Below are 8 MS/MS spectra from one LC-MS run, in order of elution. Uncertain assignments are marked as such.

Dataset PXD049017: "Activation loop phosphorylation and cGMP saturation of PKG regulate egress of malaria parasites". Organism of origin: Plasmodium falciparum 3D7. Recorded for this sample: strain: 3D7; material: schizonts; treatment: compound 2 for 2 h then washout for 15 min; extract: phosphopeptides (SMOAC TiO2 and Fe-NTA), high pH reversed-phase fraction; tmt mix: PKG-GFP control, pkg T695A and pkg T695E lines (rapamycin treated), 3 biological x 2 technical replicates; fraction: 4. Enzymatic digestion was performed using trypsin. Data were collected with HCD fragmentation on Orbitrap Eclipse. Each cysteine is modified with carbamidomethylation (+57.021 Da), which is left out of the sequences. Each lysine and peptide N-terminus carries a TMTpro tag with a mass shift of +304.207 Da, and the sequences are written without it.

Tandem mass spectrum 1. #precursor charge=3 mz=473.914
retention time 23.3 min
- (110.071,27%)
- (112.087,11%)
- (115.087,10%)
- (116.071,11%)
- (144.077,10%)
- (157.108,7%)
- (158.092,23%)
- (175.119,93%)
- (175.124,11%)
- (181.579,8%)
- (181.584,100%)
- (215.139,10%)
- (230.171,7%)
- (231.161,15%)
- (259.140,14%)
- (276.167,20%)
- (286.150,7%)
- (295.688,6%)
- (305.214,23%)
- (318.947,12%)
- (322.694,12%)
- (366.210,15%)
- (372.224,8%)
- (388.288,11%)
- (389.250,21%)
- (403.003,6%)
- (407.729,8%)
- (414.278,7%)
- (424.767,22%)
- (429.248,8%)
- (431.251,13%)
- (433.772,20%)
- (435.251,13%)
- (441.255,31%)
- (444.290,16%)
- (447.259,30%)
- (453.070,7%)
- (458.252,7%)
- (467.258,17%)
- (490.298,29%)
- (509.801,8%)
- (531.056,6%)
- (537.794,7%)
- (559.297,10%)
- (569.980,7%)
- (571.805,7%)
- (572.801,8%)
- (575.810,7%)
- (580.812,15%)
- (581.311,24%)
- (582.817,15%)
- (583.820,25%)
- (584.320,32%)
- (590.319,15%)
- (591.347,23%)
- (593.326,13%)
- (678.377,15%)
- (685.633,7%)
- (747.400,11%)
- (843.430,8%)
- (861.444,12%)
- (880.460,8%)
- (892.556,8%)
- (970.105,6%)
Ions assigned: 112.087 [imm R-NH3], 157.108 [y1-H2O], 158.092 [y1-NH3], 175.119 [y1], 231.161 [b1^2], 259.140 [y2-NH3], 276.167 [y2], 305.214 [intact tag], 322.694 [b3-H3PO4^2], 366.210 [b4-H3PO4^2], 372.224 [y3-NH3], 389.250 [y3], 441.255 [precursor-H3PO4^3], 467.258 [b6-H3PO4^2], 490.298 [y4], 591.347 [y5], 678.377 [y6], 747.400 [y7-H3PO4], 861.444 [y8-H3PO4]
Interpretation: RNS[+79.9663]STTITR
Match probability: 98%
Mods: phosphorylation on S3 | Formula: C48[13C]7H100N17[15N]2O22P | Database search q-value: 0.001 | Protein match: SCD domain-containing protein (PF3D7_1456500, Q8IKR4)

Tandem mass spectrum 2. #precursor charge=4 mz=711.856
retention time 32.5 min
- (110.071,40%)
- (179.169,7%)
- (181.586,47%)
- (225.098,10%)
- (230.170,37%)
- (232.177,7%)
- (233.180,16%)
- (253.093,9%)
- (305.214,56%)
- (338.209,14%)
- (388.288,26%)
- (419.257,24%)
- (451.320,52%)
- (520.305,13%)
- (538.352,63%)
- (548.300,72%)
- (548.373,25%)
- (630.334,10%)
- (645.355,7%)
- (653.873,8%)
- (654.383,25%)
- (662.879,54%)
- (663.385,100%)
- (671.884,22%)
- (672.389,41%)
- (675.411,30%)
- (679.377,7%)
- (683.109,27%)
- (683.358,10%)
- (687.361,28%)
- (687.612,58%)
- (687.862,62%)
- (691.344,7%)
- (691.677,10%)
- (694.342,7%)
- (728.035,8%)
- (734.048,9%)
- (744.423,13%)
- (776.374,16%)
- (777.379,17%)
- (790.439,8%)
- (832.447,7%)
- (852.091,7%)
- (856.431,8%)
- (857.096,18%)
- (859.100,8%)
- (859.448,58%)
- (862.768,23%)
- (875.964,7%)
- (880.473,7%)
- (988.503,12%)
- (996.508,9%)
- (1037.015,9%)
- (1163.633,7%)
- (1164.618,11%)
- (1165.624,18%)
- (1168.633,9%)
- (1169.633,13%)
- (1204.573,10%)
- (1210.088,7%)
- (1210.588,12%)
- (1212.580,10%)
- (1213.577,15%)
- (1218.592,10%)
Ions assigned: 110.071 [imm H], 305.214 [intact tag], 338.209 [y3^2], 419.257 [b1], 451.320 [y1], 520.305 [a2], 538.352 [y2], 548.300 [b2], 645.355 [b3], 675.411 [y3], 687.361 [precursor-H3PO4^4], 687.612 [precursor-H3PO4^4 isotope], 687.862 [precursor-H3PO4^4 2nd isotope], 744.423 [b4], 790.439 [y4], 832.447 [y9-H3PO4^2], 859.448 [b5], 875.964 [y10-H3PO4^2], 988.503 [y6-H3PO4], 996.508 [b6], 1204.573 [y15-H2O^2], 1213.577 [y15^2]
Interpretation: NEPVDHSKNES[+79.9663]EDHSK
Match probability: 90%
Other candidates: NEPVDHS[+79.9663]KNESEDHSK [5%]
Mods: phosphorylation on S11 | Formula: C98[13C]21H190N27[15N]6O44P | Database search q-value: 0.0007 | Protein match: Uncharacterized protein (PF3D7_0717200, C0H4N2)

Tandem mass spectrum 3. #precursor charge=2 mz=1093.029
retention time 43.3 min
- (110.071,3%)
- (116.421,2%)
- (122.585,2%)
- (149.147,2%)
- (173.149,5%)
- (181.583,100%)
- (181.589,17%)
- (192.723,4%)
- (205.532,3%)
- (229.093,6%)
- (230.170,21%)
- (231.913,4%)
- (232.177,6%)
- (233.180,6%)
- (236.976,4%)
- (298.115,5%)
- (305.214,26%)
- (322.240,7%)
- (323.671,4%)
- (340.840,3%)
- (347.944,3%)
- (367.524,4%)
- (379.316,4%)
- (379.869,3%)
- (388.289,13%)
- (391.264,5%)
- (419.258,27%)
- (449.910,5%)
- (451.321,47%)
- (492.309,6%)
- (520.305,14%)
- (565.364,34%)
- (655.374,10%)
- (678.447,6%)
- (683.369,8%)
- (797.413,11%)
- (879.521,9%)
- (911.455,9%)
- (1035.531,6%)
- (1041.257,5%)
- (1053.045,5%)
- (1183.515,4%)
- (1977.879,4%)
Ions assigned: 305.214 [intact tag], 391.264 [a1], 419.258 [b1], 451.321 [y1], 492.309 [a2], 520.305 [b2], 565.364 [y2], 655.374 [a3], 678.447 [y3], 683.369 [b3], 797.413 [b4], 879.521 [y5], 911.455 [b5]
Interpretation: NTYNNS[+79.9663]NNSNINK
Match probability: 95%
Mods: phosphorylation on S6 | Formula: C75[13C]14H144N23[15N]4O34P | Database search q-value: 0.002 | Protein match: Nuclear protein localization protein 4, putative (PF3D7_0507700, Q8I426)

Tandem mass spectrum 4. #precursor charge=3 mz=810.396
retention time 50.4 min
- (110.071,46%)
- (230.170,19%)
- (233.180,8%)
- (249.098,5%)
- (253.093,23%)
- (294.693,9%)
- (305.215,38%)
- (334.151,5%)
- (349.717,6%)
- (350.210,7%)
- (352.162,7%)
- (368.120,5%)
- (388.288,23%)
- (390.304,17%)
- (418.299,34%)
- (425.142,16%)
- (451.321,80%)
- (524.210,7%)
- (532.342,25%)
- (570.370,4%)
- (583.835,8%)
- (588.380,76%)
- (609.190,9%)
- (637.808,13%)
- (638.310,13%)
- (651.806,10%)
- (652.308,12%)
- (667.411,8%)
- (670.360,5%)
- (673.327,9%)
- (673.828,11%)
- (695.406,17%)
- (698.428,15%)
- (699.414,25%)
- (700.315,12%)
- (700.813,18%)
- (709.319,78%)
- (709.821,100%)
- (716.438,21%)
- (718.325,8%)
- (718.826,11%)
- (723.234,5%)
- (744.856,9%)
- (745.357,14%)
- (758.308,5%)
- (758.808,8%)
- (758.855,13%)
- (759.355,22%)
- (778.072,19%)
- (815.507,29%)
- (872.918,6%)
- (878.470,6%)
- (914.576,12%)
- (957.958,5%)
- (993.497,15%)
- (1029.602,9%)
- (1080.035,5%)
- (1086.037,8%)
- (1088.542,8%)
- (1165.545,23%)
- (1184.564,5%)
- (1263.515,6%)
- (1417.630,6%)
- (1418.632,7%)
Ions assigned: 110.071 [imm H], 253.093 [int. DH], 294.693 [y2^2], 305.215 [intact tag], 350.210 [y3-NH3^2], 352.162 [int. HDV], 368.120 [int. DHD], 390.304 [a1], 418.299 [b1], 425.142 [int. DGDH], 451.321 [y1], 532.342 [b2], 570.370 [y2-H2O], 583.835 [y7^2], 588.380 [y2], 651.806 [b9-H3PO4^2], 652.308 [b9-H3PO4^2 isotope], 667.411 [a3], 695.406 [b3], 698.428 [y3-H2O], 699.414 [y3-NH3], 709.319 [b10-H3PO4^2], 709.821 [b10-H3PO4^2 isotope], 716.438 [y3], 758.308 [b10^2], 758.808 [b10^2 isotope], 758.855 [b11-H3PO4^2], 759.355 [b11-H3PO4^2 isotope], 815.507 [y4], 878.470 [b5-H3PO4], 914.576 [y5], 993.497 [b6-H3PO4], 1029.602 [y6], 1165.545 [b8-H3PO4], 1263.515 [b8], 1417.630 [b10-H3PO4], 1418.632 [b10-H3PO4 isotope]
Interpretation: INYNS[+79.9663]DGDHDVVQHK
Match probability: 99%
Mods: phosphorylation on S5 | Formula: C89[13C]14H160N25[15N]4O36P | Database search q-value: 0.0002 | Protein match: Uncharacterized protein (PF3D7_0726400, C0H4P4)

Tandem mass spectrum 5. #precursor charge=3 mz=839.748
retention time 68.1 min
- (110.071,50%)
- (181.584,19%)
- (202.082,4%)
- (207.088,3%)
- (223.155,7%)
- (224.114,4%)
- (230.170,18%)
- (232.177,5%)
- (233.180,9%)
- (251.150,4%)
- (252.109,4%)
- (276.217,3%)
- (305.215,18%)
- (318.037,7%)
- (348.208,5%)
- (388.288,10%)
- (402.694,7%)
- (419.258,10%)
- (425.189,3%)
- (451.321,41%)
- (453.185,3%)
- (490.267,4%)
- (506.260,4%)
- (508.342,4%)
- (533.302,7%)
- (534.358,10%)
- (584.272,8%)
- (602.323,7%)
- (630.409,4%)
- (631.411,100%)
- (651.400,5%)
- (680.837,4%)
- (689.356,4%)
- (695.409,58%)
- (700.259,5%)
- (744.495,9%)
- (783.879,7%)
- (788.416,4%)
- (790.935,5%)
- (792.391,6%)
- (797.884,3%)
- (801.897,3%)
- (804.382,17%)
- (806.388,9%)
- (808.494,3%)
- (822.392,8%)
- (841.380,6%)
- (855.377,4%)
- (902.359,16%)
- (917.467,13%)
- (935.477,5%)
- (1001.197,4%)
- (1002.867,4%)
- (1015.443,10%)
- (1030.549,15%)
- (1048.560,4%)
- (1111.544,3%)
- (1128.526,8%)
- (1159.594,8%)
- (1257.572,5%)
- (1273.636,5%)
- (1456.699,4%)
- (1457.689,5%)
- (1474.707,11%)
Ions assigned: 110.071 [imm H], 202.082 [int. NS], 223.155 [int. HI-CO], 224.114 [int. NH-CO], 251.150 [int. HI], 252.109 [int. NH], 305.215 [intact tag], 348.208 [y3^2], 419.258 [b1], 451.321 [y1], 453.185 [int. NSNH], 533.302 [b2], 534.358 [y2-CH4SO], 602.323 [b3-H3PO4], 631.411 [y3-CH4SO], 689.356 [b4-H3PO4], 695.409 [y3], 744.495 [y4-CH4SO], 804.382 [b5-H3PO4], 806.388 [b12-H3PO4^2], 808.494 [y4], 855.377 [b12^2], 902.359 [b5], 917.467 [b6-H3PO4], 1015.443 [b6], 1030.549 [b7-H3PO4], 1128.526 [b7], 1159.594 [b8-H3PO4], 1257.572 [b8], 1273.636 [b9-H3PO4], 1474.707 [b11-H3PO4]
Interpretation: NNS[+79.9663]SDLLENSNHIPM[+15.9949]K
Match probability: 75%
Other candidates: NNSS[+79.9663]DLLENSNHIPM[+15.9949]K [25%]
Protein match: Uncharacterized protein (PF3D7_0714600, Q8IBV1)

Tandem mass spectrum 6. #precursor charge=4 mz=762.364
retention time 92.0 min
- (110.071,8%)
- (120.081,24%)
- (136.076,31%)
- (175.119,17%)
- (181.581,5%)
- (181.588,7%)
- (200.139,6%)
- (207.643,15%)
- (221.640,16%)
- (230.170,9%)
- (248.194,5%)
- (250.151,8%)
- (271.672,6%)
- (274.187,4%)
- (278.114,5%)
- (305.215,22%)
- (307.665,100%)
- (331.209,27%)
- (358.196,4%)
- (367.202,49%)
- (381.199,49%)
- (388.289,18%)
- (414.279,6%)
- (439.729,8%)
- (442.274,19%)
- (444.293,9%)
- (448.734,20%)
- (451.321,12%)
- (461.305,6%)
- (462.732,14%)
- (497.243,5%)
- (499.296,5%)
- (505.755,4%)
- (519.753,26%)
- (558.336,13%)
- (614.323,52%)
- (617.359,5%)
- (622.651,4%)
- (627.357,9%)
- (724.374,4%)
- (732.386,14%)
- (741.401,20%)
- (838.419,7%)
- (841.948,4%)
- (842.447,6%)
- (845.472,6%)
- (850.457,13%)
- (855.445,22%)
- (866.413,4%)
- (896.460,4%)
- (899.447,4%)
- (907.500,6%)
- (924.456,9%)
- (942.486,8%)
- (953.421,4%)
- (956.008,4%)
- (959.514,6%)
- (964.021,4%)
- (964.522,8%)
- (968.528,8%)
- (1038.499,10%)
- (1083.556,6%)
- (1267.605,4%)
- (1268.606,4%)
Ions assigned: 110.071 [imm H], 120.081 [imm F], 136.076 [imm Y], 175.119 [y1], 221.640 [b1^2], 250.151 [b2^2], 274.187 [y2], 278.114 [int. YN], 305.215 [intact tag], 307.665 [b3^2], 331.209 [y3], 381.199 [b4^2], 414.279 [a1], 442.274 [b1], 444.293 [y4], 462.732 [b5^2], 499.296 [b2], 519.753 [b6^2], 558.336 [y5], 614.323 [b3], 627.357 [y6-H3PO4], 741.401 [y7-H3PO4], 855.445 [y8-H3PO4], 896.460 [a5], 899.447 [y13-H3PO4^2], 924.456 [b5], 953.421 [y8], 968.528 [y9-H3PO4], 1038.499 [b6], 1083.556 [y10-H3PO4]
Interpretation: HGDFYNIKS[+79.9663]DDLNNS[+79.9663]NIGVR
Match probability: 99%
Mods: phosphorylation on S9 and phosphorylation on S15 | Formula: C113[13C]14H200N32[15N]4O46P2 | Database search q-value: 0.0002 | Protein match: C2 domain-containing protein (PF3D7_0208100.1, O96168)

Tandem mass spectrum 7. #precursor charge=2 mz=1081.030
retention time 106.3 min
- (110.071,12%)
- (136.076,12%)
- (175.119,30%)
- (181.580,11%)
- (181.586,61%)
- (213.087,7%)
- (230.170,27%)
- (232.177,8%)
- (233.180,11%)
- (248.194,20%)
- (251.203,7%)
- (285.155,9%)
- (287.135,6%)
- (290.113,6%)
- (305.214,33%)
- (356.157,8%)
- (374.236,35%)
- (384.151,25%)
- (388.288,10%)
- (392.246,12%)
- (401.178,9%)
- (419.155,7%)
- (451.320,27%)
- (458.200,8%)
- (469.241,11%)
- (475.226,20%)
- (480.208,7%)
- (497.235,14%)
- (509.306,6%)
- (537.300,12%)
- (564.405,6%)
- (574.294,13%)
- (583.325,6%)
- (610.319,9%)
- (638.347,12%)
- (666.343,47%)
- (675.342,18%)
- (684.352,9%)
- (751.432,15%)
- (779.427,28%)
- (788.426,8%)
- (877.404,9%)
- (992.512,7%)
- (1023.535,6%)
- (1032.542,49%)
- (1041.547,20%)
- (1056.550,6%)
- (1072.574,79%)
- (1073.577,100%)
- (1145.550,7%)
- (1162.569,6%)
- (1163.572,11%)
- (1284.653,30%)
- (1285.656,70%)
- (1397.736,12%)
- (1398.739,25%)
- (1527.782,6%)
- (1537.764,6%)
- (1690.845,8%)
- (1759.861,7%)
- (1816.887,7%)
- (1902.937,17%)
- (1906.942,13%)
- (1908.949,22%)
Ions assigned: 136.076 [imm Y], 175.119 [y1], 285.155 [int. GNI], 287.135 [y2-NH3], 305.214 [intact tag], 384.151 [int. PDGN], 401.178 [y3-NH3], 458.200 [y4-NH3], 475.226 [y4], 497.235 [int. PDGNI], 537.300 [b2-H3PO4], 574.294 [y5], 610.319 [int. PDGNII], 666.343 [b3-H3PO4], 675.342 [y6], 779.427 [b4-H3PO4], 788.426 [y7], 877.404 [b4], 1072.574 [y10], 1073.577 [y10 isotope], 1162.569 [b8-H3PO4], 1284.653 [y12], 1397.736 [y13]
Interpretation: S[+79.9663]YELPDGNIITVGNER
Match probability: 99%
Mods: phosphorylation on S1 | Formula: C84[13C]7H147N22[15N]2O34P | Protein match: Actin-1 (ACT1, Q8I4X0)

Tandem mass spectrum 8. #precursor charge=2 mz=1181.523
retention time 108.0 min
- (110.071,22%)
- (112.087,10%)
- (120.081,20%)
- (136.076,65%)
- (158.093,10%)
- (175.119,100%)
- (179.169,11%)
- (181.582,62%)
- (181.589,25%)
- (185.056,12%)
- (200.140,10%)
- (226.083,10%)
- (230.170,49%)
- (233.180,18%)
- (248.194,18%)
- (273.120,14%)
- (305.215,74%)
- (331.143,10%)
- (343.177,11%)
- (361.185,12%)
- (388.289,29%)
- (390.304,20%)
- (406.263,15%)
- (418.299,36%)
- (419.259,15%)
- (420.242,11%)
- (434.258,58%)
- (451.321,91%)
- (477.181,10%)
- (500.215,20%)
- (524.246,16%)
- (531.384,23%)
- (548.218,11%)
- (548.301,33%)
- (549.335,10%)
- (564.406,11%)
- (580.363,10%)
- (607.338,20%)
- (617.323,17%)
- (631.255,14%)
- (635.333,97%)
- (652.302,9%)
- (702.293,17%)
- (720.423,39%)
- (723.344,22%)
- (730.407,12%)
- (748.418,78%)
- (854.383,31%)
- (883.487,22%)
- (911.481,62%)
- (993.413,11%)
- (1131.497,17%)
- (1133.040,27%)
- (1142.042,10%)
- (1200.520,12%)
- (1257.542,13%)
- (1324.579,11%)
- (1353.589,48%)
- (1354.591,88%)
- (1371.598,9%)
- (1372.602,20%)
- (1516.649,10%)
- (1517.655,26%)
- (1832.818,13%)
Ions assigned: 112.087 [imm R-NH3], 120.081 [imm F], 136.076 [imm Y], 158.093 [y1-NH3], 175.119 [y1], 273.120 [y2-NH3], 305.215 [intact tag], 331.143 [int. MAQ], 343.177 [y3-H2O], 361.185 [y3], 406.263 [a1], 434.258 [b1], 524.246 [y4], 548.301 [b2], 607.338 [a3], 617.323 [b3-H2O], 635.333 [b3], 652.302 [y5], 720.423 [a4], 723.344 [y6], 730.407 [b4-H2O], 748.418 [b4], 854.383 [y7], 883.487 [a5], 911.481 [b5], 1353.589 [y12-H3PO4], 1516.649 [y13-H3PO4]
Interpretation: ENSLYPGS[+79.9663]FEMAQYADR
Match probability: 99%
Mods: phosphorylation on S8 | Formula: C94[13C]7H150N23[15N]2O36PS | Protein match: Gametocytogenesis-implicated protein (PF3D7_0935600, Q8I2G4)